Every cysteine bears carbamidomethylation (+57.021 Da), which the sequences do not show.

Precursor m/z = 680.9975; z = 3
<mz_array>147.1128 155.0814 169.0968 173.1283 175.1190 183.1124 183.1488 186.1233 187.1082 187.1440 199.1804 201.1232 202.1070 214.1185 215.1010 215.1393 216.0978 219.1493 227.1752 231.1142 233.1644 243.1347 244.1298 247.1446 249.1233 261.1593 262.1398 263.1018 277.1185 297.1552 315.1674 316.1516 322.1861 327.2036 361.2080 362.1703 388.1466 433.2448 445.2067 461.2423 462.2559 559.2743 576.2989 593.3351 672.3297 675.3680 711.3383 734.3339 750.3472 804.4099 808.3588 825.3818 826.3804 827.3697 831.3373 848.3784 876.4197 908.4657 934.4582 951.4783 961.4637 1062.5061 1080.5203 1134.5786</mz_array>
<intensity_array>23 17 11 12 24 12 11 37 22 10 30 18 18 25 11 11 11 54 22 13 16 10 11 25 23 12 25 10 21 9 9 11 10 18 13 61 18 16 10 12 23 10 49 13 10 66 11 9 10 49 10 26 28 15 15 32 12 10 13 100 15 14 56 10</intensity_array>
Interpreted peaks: 147.1128 y1, 173.1283 VT-28 internal, 183.1124 VT-18 internal, 186.1233 VN-28 internal, 187.1082 DV-28 internal, 201.1232 VT internal, 214.1185 VN internal, 215.1010 DV internal, 215.1393 IE-28 internal, 216.0978 NT internal, 219.1493 a2, 243.1347 IE internal, 244.1298 y2-18, 247.1446 b2, 249.1233 EF-28 internal, 262.1398 y2, 263.1018 FD internal, 277.1185 EF internal, 297.1552 VNT-18 internal, 315.1674 VNT internal, 316.1516 DVT internal, 361.2080 y3, 362.1703 b3, 388.1466 TDGN internal, 433.2448 a4, 461.2423 b4, 462.2559 y4, 559.2743 y5-17, 576.2989 y5, 675.3680 y6, 734.3339 b7, 804.4099 y7, 848.3784 b8, 934.4582 y8-17, 951.4783 y8, 961.4637 b9, 1062.5061 y9-18, 1080.5203 y9
Rank 1: VFDVTDGNIEFEVNTVDK (confident)
Modified residues: none; Molecular formula: C90H137N21O33; Error: +0.9 ppm; Explained intensity: 71%; Bonds covered: 14 of 17; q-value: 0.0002; Source protein: Manganese stabilising protein (PsbO, D8LG03); Stretches of unproven order: V1-F2, T5-G7

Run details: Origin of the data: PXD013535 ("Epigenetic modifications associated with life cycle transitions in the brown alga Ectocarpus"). Species: Ectocarpus siliculosus. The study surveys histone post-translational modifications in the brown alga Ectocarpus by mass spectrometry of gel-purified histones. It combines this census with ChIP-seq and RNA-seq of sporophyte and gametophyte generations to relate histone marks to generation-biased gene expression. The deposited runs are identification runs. Sample conditions: strain: Ec32; material: histones from isolated nuclei; extract: acid-extracted histones, SDS-PAGE gel band, protease digest. The enzyme used for digestion was trypsin. Instrument and fragmentation method: Q Exactive HF-X, HCD.